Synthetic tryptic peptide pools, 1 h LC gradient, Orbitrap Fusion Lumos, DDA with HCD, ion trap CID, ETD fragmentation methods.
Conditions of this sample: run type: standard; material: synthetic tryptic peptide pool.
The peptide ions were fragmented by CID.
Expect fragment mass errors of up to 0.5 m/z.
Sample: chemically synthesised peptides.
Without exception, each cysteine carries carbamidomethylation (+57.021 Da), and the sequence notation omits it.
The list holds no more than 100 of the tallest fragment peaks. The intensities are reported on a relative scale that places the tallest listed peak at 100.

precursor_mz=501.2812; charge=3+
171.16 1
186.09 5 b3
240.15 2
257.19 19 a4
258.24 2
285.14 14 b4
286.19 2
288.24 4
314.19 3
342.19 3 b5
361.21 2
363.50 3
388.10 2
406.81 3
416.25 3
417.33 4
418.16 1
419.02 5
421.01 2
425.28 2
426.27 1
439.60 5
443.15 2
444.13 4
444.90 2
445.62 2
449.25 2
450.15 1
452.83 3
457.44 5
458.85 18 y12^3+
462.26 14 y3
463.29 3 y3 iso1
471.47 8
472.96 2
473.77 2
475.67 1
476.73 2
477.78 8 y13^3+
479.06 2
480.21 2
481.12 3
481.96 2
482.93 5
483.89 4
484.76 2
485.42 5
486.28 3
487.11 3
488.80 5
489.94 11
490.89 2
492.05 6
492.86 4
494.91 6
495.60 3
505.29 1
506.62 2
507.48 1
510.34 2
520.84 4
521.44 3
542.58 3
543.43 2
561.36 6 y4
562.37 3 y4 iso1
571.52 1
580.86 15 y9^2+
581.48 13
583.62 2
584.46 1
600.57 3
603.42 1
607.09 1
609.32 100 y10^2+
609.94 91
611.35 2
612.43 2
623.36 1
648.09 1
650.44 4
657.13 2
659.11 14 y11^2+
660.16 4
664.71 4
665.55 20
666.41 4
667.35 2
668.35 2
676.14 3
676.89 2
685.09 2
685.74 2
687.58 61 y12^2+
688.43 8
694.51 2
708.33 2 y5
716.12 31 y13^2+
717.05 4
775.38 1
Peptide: AGGVGPVQKFVTWR
ID confidence: 0.99
Calculated monoisotopic mass: 1500.8201 Da | Mass error: +1.1 ppm | Neutral mass: 1500.822 Da